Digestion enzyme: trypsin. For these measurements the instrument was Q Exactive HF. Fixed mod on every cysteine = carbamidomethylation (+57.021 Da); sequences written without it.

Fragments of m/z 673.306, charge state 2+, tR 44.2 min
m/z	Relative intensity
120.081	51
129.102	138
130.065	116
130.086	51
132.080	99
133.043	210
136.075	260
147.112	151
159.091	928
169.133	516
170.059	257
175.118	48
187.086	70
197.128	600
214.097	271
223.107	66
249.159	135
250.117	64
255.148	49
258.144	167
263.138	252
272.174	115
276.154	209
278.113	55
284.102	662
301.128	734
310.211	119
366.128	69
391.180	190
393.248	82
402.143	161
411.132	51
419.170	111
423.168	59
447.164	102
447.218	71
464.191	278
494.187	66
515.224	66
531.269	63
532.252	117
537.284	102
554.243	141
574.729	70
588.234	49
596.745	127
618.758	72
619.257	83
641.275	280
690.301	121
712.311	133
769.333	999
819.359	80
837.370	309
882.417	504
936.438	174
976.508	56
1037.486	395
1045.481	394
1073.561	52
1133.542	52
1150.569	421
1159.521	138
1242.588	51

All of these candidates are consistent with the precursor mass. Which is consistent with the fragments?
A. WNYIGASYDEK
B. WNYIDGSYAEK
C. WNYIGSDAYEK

A: WNYIGASYDEK. The matched b and y ions number 12 for A, 8 for B and 9 for C.

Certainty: secure, 99%
Peaks accounted for: y1 = 147.112, y2 = 276.154, y3 = 391.180, y4 = 554.243, y5 = 641.275, y6 = 712.311, y7 = 769.333, y8 = 882.417, y9 = 1045.481, y10 = 1159.521, b2 = 301.128, b3 = 464.191, y1-H2O = 129.102, y1-NH3 = 130.086, y2-H2O = 258.144, b2-NH3 = 284.102, b3-NH3 = 447.164, internal-NY-CO = 250.117, internal-NY = 278.113, internal-SYD = 366.128, immonium Y = 136.075, immonium W = 159.091